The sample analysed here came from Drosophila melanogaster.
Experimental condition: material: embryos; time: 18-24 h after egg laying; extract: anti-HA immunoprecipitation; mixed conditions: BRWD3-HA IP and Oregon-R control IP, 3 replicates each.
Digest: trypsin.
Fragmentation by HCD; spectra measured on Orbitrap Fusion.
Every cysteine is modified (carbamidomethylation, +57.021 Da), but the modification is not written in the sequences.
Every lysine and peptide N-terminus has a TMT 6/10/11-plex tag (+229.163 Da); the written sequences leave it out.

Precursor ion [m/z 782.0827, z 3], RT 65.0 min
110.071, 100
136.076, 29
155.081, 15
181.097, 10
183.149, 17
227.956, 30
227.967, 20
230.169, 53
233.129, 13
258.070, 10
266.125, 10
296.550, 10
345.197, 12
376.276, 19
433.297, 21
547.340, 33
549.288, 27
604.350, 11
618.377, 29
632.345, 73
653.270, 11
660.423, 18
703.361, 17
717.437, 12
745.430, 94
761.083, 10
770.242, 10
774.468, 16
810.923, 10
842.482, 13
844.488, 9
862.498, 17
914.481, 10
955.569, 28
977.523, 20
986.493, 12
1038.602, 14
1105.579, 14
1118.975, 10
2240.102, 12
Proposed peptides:
- SVSELPIM[Oxidation]HQDW[Oxidation]LNGK: 0.80
- SVSELPIMH[Oxidation]QDW[Oxidation]LNGK: 0.10
Measured neutral mass: 2343.226 Da
Fragment ions for the leading candidate: 376.276 is y1, 433.297 is y2, 547.340 is y3, 660.423 is y4, 862.498 is y5, 977.523 is y6, 1105.579 is y7, 632.345 is b4, 745.430 is b5, 842.482 is b6, 955.569 is b7, 1038.602 is b8-CH4SO, 604.350 is a4, 717.437 is a5, 266.125 is internal HQ, 110.071 is imm(H), 230.169 is tag ion